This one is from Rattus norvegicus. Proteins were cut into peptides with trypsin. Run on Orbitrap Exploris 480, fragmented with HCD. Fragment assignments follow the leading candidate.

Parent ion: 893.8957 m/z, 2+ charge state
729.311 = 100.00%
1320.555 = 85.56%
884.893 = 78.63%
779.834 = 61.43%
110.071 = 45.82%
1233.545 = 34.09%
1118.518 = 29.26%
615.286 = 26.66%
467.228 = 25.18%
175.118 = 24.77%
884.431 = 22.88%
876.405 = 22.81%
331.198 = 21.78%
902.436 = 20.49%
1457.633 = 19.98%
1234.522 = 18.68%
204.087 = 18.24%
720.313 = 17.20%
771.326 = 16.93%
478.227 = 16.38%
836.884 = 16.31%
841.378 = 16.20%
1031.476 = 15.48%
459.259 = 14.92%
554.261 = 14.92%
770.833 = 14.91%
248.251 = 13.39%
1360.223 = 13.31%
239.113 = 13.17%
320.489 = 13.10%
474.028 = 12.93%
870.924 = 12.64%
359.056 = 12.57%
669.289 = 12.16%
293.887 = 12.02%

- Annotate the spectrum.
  {"y1 +R": 175.118, "y4 +TSD": 478.227, "y5 +H": 615.286, "y8 +SSL": 902.436, "y9 +E": 1031.476, "y10 +S": 1118.518, "y11 +D": 1233.545, "y12 +S": 1320.555, "y13 +H": 1457.633, "y13++": 729.311, "y14++ +T": 779.834, "b4": 467.228, "b5 +S": 554.261, "b6 +D": 669.289, "y8-H2O": 884.431, "y13-H2O++": 720.313, "y14-H2O++": 770.833, "y14-NH3++": 771.326, "parent-H2O++": 884.893, "int TH": 239.113, "immonium H": 110.071}

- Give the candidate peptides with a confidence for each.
  - DLTHSDSESSLHTSDR: firm

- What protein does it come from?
  Stromal interaction molecule 1 (Stim1, P84903), residues 515 to 530 (other genes whose proteins hold it: 1).

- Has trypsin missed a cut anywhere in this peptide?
  Count: 0.